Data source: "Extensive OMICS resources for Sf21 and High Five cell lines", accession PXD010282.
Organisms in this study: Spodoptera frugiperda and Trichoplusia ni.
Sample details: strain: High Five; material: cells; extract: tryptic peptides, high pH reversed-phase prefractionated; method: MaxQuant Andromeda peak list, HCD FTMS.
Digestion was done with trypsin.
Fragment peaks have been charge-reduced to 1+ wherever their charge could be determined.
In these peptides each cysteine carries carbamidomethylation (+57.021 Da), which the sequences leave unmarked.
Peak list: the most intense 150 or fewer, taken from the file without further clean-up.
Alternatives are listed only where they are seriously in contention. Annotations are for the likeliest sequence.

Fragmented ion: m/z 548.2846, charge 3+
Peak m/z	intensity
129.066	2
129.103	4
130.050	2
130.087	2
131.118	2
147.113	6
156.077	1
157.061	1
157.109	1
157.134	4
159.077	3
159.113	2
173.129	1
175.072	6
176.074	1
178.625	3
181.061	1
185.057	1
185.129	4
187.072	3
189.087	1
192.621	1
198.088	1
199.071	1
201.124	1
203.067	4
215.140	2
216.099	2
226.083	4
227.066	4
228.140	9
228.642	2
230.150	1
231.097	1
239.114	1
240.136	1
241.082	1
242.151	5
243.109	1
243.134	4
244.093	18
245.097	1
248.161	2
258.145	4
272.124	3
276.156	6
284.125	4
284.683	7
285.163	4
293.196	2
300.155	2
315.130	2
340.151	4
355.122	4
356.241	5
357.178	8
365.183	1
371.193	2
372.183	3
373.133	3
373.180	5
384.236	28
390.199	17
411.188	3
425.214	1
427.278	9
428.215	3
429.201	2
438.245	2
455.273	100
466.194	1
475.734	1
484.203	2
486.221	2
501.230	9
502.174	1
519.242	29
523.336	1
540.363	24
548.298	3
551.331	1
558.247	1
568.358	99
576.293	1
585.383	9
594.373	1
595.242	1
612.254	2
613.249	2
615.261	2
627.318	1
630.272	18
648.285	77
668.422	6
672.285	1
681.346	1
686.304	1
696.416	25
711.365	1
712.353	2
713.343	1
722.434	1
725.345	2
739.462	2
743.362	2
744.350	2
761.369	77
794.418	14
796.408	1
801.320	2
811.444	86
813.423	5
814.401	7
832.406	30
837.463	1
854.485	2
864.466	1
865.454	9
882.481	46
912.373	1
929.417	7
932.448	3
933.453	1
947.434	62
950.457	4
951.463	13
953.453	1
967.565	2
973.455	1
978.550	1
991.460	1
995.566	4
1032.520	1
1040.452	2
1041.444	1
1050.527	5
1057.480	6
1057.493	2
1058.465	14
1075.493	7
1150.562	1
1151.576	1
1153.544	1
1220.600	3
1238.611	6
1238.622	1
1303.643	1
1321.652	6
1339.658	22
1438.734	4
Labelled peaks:
y1-H2O+	129.103
y1-NH3+	130.087
y1+	147.113
internal-AL-CO	157.134
internal-DA-CO	159.077
internal-AL	185.129
internal-DA	187.072
b3++	192.621
internal-LE-CO	215.140
internal-QD-CO	216.099
b4++	228.140
b4++ iso1	228.642
internal-LQ	242.151
internal-LE	243.134
internal-QD	244.093
internal-QD iso1	245.097
y2-H2O+	258.145
y2+	276.156
b5++	284.683
internal-DAL	300.155
internal-QDA	315.130
a3+	356.241
internal-LQD	357.178
internal-EEN	373.133
b3+	384.236
y3+	390.199
a4+	427.278
internal-ALQD	428.215
internal-DALE	429.201
b4-NH3+	438.245
b4+	455.273
internal-LEEN	486.221
y4-H2O+	501.230
y4+	519.242
a5+	540.363
b5-NH3+	551.331
b5+	568.358
y5-H2O+	630.272
y5+	648.285
a6+	668.422
b6+	696.416
y6-H2O+	743.362
y6-NH3+	744.350
y6+	761.369
b7-NH3+	794.418
b7+	811.444
y7-H2O+	814.401
y7+	832.406
a8+	854.485
b8-H2O+	864.466
b8-NH3+	865.454
b8+	882.481
y8-H2O+	929.417
y8+	947.434
a9+	967.565
b9+	995.566
y9-H2O+	1057.480
y9-NH3+	1058.465
y9+	1075.493
Candidates, best first: {"RQVALQDALEENEK": "high"}
Modified residues: none
Elemental formula: C68H115N21O26
Calculated mass: 1641.8322 Da
Mass error: -0.1 ppm
Explained intensity: 82%
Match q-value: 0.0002
From protein: Geminin (LOC113498846, A0A7E5W2R0)
Residues: 92-105